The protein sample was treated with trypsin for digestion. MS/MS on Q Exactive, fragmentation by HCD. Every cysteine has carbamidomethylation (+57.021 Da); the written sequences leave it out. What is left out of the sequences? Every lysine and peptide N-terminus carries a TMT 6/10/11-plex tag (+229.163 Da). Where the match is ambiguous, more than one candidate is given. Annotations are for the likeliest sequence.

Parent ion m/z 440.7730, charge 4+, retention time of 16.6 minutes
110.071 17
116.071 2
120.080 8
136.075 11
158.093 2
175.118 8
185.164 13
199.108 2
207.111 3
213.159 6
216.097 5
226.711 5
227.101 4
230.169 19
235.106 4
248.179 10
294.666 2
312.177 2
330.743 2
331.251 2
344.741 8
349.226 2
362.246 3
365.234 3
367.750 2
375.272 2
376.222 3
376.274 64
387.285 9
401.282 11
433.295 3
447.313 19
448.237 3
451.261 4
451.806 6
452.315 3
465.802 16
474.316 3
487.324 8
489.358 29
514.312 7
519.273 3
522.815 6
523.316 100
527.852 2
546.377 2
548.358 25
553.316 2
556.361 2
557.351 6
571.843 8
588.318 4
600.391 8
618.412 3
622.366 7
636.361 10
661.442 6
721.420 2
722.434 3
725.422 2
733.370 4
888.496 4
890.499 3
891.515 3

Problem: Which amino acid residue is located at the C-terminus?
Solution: K (lysine).

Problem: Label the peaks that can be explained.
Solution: 376.27 [y1 +K] | 489.36 [y2 +I] | 344.74 [b2^2 +KT] | 401.28 [b3^2 +I] | 465.80 [b4^2 +E] | 523.32 [b5^2 +D] | 571.84 [b6^2 +P] | 636.36 [b7^2 +E] | 600.39 [y3-18] | 349.23 [y4-18^2] | 514.31 [b5-18^2] | 199.11 [PE-28 internal] | 227.10 [PE internal] | 230.17 [cleaved tag]

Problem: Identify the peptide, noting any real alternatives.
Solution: KTIEDPEIK (confidence 99%)

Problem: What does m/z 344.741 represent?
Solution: What appears at m/z 344.741 is b2^2, namely the first 2 residues (KT), charge 2+.

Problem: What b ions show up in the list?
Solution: b2, b3, b4, b5, b6 and b7.

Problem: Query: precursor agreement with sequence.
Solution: The error is -4.0 ppm, given a calculated m/z of 440.7748.

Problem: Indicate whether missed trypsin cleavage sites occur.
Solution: Total missed: 1 (after K1).